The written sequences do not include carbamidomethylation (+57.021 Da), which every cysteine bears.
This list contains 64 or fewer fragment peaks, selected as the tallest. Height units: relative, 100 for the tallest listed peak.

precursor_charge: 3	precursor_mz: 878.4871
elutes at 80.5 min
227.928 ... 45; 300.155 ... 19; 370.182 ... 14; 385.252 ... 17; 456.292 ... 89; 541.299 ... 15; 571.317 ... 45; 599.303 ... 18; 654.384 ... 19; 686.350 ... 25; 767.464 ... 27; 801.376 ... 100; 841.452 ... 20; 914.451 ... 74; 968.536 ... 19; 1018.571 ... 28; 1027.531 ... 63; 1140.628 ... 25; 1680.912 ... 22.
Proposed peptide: ADIGELVAALPDKSLLLLDDDAPLR (0.99)
Formula: C117H197N29O39
Calculated monoisotopic mass: 2632.4323 Da
Explained intensity: 80%
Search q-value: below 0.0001
Source protein: Two-component receiver protein SpdR (spdR, A0A0H3C6B9)
Residues: 2-26
Species: Caulobacter vibrioides
Order not fixed by the main ion series: A1-I3, G4-L6, A8-L10, P11-L15, P23-R25
Ion assignments: 801.38 is y7+; 456.29 is y4+; 914.45 is y8+; 1027.53 is y9+; 571.32 is y5+; 1140.63 is y10+; 686.35 is y6+; 1680.91 is y15+; 654.38 is PDKSLL internal; 300.16 is b3+; 968.54 is y18++; 599.30 is b6+; 385.25 is y3+; 541.30 is PDKSL internal

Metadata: Source species: Caulobacter vibrioides. Sample conditions: strain: NA1000 derivative; material: cells; extract: anti-FLAG co-immunoprecipitation after formaldehyde crosslinking. The proteins underwent trypsin digestion. Acquisition: HCD on Q Exactive Plus.